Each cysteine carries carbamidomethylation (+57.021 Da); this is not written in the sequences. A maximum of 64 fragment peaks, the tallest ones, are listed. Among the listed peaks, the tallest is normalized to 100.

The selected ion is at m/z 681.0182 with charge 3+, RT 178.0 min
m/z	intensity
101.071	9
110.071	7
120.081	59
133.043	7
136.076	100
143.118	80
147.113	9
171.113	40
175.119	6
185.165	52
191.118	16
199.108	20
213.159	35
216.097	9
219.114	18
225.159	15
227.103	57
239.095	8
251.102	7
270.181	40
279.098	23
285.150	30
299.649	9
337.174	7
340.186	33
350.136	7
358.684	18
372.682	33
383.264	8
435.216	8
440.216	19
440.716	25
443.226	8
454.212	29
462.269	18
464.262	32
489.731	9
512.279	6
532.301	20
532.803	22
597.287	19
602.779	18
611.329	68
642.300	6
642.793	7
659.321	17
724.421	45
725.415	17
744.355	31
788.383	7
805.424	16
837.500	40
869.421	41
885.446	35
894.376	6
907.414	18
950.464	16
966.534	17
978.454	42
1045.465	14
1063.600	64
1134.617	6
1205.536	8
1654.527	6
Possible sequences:
  [Carbamyl]-RHPYFYAPELLFFAAR	likely, 70%
Precursor neutral mass: 2040.033 Da
Annotation:
101.071	9	?
110.071	7	Imm-H
120.081	59	Imm-F
133.043	7	?
136.076	100	Imm-Y
143.118	80	?
147.113	9	?
171.113	40	?
175.119	6	y1
185.165	52	?
191.118	16	internal FA-28
199.108	20	internal PE-28
213.159	35	?
216.097	9	?
219.114	18	internal FA
225.159	15	?
227.103	57	internal PE
239.095	8	?
251.102	7	?
270.181	40	?
279.098	23	?
285.150	30	?
299.649	9	?
337.174	7	b2
340.186	33	internal PEL
350.136	7	?
358.684	18	?
372.682	33	b5^2
383.264	8	?
435.216	8	?
440.216	19	?
440.716	25	?
443.226	8	?
454.212	29	b6^2
462.269	18	?
464.262	32	y4
489.731	9	b7^2
512.279	6	?
532.301	20	y9^2
532.803	22	y9^2 M+1
597.287	19	b4
602.779	18	b9^2
611.329	68	y5
642.300	6	?
642.793	7	?
659.321	17	b10^2
724.421	45	y6
725.415	17	?
744.355	31	b5
788.383	7	?
805.424	16	?
837.500	40	y7
869.421	41	?
885.446	35	?
894.376	6	?
907.414	18	b6
950.464	16	a7
966.534	17	y8
978.454	42	b7
1045.465	14	?
1063.600	64	y9
1134.617	6	y10
1205.536	8	?
1654.527	6	?

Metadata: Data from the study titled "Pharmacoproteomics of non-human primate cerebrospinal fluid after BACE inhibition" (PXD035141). The sample was taken from Macaca mulatta. CSF (50 µL) digested with LysC and trypsin by FASP, desalted on C18 STAGE tips. 1 µg peptides on EASY-nLC 1000, 50 cm C18 column, 270 min gradient, Q Exactive, top 10 fragmentation, label-free quantification. Enzymatic digestion was performed using trypsin. Note that the data were acquired on Q Exactive with HCD fragmentation.